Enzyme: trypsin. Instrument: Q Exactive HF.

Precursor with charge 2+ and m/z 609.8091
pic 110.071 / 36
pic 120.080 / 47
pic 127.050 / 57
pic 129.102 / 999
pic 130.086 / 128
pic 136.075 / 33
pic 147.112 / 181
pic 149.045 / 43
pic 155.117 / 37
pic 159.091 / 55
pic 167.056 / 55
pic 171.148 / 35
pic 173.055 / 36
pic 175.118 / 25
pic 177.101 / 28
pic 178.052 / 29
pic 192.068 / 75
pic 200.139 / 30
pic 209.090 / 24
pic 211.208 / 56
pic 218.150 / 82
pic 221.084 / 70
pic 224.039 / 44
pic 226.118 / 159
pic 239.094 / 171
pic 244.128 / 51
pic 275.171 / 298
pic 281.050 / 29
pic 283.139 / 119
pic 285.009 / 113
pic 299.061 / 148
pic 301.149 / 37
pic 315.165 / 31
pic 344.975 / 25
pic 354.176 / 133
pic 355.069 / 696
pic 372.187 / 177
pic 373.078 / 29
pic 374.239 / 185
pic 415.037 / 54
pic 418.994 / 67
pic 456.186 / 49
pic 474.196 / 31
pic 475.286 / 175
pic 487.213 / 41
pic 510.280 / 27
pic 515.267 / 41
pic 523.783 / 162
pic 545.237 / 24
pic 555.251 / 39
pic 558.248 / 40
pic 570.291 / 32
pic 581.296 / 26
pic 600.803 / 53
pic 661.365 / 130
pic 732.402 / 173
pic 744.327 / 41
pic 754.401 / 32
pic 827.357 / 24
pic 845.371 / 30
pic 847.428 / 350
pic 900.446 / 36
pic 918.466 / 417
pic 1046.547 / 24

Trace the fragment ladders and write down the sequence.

With a charge of 2+, the precursor at m/z 609.8091 amounts to 1217.604 Da as a neutral molecule.

y series | from C-terminus | start H2O + H+ (19.018):
y1 147.112: +128.094 = K
y2 218.150: +71.038 = A
y3 275.171: +57.021 = G
y4 374.239: +99.068 = V
y5 475.286: +101.047 = T
y6 661.365: +186.079 = W
y7 732.402: +71.037 = A
y8 847.428: +115.026 = D
y9 918.466: +71.038 = A
Difference between MH+ and the last y ion: 300.14 = a gap of unknown composition

b ladder, read from the N-terminal end, beginning with a proton (1.007):
b2 173.055: +172.048 = tentatively D + G, order unknown
b3 301.149: +128.094 = K
b4 372.187: +71.038 = A
b5 487.213: +115.026 = D
b6 558.248: +71.035 = A
b7 744.327: +186.079 = W
b8 845.371: +101.044 = T

Reading, N- to C-terminus: (172.048 Da)KADAWTVGAK (unresolved stretches are given as masses).

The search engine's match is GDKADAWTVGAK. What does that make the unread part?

Gap 172.048 -> GD (172.048)
Total: 1217.604 Da calculated, 1217.604 Da from the precursor.

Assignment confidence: 0.99
Explained peaks: 147.112: y1; 218.150: y2; 275.171: y3; 374.239: y4; 475.286: y5; 661.365: y6; 732.402: y7; 847.428: y8; 918.466: y9; 523.783: y10++; 581.296: y11++; 173.055: b2; 301.149: b3; 372.187: b4; 487.213: b5; 558.248: b6; 744.327: b7; 845.371: b8; 129.102: y1-H2O; 130.086: y1-NH3; 200.139: y2-H2O; 900.446: y9-H2O; 515.267: y10-NH3++; 283.139: b3-H2O; 354.176: b4-H2O; 600.803: p-H2O++; 244.128: int DK; 315.165: int DKA; 474.196: int DAWT; 159.091: imm(W)